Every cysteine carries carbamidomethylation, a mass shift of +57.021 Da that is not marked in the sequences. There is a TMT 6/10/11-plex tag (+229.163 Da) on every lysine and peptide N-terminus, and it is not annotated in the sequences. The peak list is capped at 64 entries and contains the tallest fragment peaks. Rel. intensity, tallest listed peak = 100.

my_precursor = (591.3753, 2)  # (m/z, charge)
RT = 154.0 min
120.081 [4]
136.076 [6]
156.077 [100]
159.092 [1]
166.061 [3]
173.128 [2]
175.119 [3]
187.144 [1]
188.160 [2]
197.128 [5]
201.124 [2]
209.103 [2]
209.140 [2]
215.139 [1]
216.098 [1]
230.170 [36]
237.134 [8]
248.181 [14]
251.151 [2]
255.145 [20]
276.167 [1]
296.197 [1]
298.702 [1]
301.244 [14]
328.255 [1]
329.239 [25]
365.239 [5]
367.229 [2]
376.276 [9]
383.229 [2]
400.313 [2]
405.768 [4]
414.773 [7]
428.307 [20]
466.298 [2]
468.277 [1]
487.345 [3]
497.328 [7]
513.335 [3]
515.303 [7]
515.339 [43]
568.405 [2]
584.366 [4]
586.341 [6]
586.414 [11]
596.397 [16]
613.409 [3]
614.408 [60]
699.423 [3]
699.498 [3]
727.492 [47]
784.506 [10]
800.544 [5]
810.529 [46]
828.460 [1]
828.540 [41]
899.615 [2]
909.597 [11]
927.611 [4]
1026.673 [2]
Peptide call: VVSVLTVVH (prob. 99%)
Error: -1.9 ppm
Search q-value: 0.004
Organism: Homo sapiens
Neutral mass: 1180.736 Da
Termini: one end was not made by the enzyme
Annotation: 156.077 y1, 614.408 b4, 727.492 b5, 810.529 b6-H2O, 515.339 b3, 828.540 b6, 230.170 cleaved tag, 329.239 b1, 255.145 y2, 428.307 b2, 596.397 b4-H2O, 301.244 a1, 909.597 b7-H2O, 586.414 a4, 237.134 y2-H2O, 497.328 b3-H2O, 800.544 a6, 197.128 internal-LT-H2O, 927.611 b7, 699.498 a5, 487.345 a3, 400.313 a2, 1026.673 b8, 201.124 internal-TV, 899.615 a7, 173.128 internal-TV-CO, 215.139 internal-LT, 187.144 internal-LT-CO

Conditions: Source species: Homo sapiens. Experimental condition: material: lung tissue; clinical group: never-smoker lung adenocarcinoma without EGFR or ALK alteration; extract: tryptic peptides, high-pH reversed-phase fraction, global proteome; fraction: 23. The protease used was trypsin. The peptide ions were fragmented by HCD; the mass spectrometer was Q Exactive.